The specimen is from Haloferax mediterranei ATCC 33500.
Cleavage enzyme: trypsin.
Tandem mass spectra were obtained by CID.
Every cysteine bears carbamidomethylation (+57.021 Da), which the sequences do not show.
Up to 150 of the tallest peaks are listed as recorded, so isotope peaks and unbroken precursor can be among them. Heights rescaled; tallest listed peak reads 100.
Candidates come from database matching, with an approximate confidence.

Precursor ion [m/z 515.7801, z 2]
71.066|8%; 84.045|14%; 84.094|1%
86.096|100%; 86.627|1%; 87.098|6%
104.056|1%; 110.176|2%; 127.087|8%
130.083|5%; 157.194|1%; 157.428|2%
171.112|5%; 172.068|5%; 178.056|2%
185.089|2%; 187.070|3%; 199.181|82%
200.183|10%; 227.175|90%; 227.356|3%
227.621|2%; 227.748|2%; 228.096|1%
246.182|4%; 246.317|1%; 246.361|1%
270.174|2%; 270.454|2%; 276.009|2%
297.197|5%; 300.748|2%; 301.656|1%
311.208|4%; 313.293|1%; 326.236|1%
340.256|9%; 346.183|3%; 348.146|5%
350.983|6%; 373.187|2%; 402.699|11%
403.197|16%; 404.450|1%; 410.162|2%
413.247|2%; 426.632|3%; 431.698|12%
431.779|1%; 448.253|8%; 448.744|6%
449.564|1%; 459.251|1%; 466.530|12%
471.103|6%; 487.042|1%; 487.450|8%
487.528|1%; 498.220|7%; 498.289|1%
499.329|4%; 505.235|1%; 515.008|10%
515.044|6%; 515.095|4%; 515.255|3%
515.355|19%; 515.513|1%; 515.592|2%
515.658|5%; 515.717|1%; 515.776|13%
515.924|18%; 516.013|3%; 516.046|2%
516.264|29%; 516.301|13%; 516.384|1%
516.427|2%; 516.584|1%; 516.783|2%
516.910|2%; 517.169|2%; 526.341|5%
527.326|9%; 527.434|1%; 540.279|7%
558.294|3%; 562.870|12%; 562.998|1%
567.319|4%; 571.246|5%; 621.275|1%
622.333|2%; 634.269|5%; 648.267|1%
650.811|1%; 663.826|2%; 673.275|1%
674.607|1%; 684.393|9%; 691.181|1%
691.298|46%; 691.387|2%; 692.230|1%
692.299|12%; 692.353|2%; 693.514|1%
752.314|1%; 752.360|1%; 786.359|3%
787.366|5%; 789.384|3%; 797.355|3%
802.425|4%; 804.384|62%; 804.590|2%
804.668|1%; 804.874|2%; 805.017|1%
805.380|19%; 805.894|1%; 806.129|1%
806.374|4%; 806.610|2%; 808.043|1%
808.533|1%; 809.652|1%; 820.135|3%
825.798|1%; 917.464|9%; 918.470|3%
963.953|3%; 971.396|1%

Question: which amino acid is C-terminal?
Arginine, i.e. R.

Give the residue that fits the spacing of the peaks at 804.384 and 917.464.
It works out to 113.080, which fits leucine or isoleucine (L/I) (residue mass 113.084).

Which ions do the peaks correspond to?
  505.235 y(4)
  634.269 y(5)
  691.298 y(6)
  804.384 y(7)
  402.699 y(7)^2
  917.464 y(8)
  227.175 b(2)
  340.256 b(3)
  373.187 y(3)-NH3
  673.275 y(6)-H2O
  786.359 y(7)-H2O
  787.366 y(7)-NH3
  199.181 a(2)
  515.776 precursor^2
  171.112 internal LG
  187.070 internal GE
  84.045 E-H2O immonium
  86.096 L/I immonium
  87.098 L/I immonium 13C
  200.183 a(2) 13C
  692.299 y(6) 13C
  918.470 y(8) 13C

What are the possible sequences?
IILGEDSQR
Certainty: confident, 98%
Competing matches: none in contention